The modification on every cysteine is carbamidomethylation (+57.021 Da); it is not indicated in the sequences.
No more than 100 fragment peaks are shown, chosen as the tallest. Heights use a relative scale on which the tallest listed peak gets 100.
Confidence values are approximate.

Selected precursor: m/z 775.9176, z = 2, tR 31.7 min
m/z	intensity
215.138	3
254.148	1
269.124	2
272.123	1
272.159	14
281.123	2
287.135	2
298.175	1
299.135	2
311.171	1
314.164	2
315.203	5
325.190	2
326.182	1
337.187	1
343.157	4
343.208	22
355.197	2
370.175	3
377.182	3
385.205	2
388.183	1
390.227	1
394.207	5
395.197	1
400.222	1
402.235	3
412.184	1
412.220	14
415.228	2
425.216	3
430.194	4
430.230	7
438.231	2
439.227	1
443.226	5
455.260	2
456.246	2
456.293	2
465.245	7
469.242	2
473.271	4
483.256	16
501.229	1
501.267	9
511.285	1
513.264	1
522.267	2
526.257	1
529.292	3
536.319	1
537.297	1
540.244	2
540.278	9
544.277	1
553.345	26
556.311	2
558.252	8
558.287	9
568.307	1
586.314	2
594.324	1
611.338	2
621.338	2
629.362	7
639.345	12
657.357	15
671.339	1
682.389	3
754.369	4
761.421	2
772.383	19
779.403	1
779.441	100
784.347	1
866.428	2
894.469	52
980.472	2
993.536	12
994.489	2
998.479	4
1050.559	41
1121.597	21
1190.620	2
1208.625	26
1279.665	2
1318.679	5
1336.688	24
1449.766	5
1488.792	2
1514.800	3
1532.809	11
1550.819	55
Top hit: TLGASAGVDPEPLPAR 0.99
PTMs: none
Monoisotopic mass: 1549.8100 Da
Matched intensity: 81%
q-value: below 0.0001
Order taken from the database: A4-S5, P14-R16
Ions assigned: 215.138 -> b2, 254.148 -> b3-18, 272.123 -> int GVD, 272.159 -> b3, 287.135 -> int GASA, 325.190 -> b4-18, 326.182 -> y3-17, 343.208 -> y3, 402.235 -> a5, 412.220 -> b5-18, 430.230 -> b5, 439.227 -> y8-17^2, 456.293 -> y4, 473.271 -> a6, 483.256 -> b6-18, 501.267 -> b6, 536.319 -> y5-17, 540.278 -> b7-18, 553.345 -> y5, 558.287 -> b7, 629.362 -> a8, 639.345 -> b8-18, 657.357 -> b8, 682.389 -> y6, 754.369 -> b9-18, 772.383 -> b9, 779.441 -> y7, 894.469 -> y8, 980.472 -> b11-18, 993.536 -> y9, 998.479 -> b11, 1050.559 -> y10, 1121.597 -> y11, 1208.625 -> b13, 1279.665 -> y13, 1318.679 -> y14-18, 1336.688 -> y14, 1449.766 -> y15, 1550.819 -> parent

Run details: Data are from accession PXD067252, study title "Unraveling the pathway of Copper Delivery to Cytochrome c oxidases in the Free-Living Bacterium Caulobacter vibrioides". Material from Caulobacter vibrioides NA1000 was analysed. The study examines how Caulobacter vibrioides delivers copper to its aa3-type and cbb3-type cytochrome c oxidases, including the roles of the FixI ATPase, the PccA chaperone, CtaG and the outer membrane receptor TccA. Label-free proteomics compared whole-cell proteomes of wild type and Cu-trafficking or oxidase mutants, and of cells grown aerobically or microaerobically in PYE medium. Sample conditions: strain: NA1000; material: whole cells. Protease for the digest: trypsin. Instrument | timsTOF Pro.